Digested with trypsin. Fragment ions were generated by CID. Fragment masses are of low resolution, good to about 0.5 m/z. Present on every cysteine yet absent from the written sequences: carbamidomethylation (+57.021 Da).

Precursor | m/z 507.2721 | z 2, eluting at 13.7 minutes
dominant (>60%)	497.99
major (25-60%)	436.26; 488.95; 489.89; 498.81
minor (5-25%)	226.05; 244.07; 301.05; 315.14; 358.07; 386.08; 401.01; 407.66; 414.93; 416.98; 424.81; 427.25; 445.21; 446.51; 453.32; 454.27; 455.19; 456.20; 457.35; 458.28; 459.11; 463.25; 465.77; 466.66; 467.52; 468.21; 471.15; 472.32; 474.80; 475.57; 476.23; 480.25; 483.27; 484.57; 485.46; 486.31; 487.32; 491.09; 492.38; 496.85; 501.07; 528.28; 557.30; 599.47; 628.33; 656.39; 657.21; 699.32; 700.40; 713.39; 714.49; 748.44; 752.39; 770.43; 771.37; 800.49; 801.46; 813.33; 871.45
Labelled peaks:
- prec-H2O²⁺, 497.99
- y(11)²⁺, 436.26
- y(9), 713.39
- b(10), 699.32
- y(10), 800.49
- b(11), 770.43
- y(2), 244.07
- y(6), 528.28
- y(8), 656.39
- y(3), 315.14
- y(5), 457.35
- b(9), 628.33
- y(11), 871.45
- y(9) M+1, 714.49
- b(7)-H2O, 468.21
- b(8), 557.30
- y(7), 599.47
- b(4), 301.05
- y(8) M+1, 657.21
- b(11) M+1, 771.37
- b(10) M+1, 700.40
- y(10) M+1, 801.46
- b(11)-H2O, 752.39
- y(2)-H2O, 226.05
- b(5), 358.07
Candidate peptides: {"AAASGGAAAAAPK": "99%"}
Modifications: none | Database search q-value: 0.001